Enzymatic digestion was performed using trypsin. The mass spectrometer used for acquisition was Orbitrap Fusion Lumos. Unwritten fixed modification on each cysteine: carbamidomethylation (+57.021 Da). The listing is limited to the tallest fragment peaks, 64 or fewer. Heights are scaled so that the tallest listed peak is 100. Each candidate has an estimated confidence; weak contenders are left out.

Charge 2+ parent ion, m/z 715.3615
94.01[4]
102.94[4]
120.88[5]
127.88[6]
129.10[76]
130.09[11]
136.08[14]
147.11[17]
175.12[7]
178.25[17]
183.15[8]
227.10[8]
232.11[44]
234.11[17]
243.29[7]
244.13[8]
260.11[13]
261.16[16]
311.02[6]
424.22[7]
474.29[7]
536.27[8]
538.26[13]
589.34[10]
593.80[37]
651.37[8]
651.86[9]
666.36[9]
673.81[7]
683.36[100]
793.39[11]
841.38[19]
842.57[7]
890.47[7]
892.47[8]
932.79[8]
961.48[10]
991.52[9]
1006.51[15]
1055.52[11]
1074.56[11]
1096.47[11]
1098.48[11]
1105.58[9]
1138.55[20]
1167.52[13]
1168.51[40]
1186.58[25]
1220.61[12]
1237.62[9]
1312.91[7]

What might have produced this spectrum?
KVM[+15.9949]TLGM[+15.9949]VNYNK
Conf.: 99%

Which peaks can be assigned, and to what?
precursor-CH4SO++ (683.36), y1-H2O (129.10), y10-CH4SO (1138.55), y7 (841.38), y1 (147.11), y2 (261.16), b9 (1006.51), imm. Y (136.08), y4 (538.26), b7 (793.39), y9 (1055.52), y1-NH3 (130.09), b5 (589.34), y9-CH4SO (991.52), b10-CH4SO (1105.58), y11-CH4SO (1237.62), y2-NH3 (244.13), y3 (424.22)

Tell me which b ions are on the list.
b5, b7 and b9.

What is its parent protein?
Dipeptidase (CTM59_06910, A0A2M8TPD2), residues 387 to 398 (shared; other genes: 9).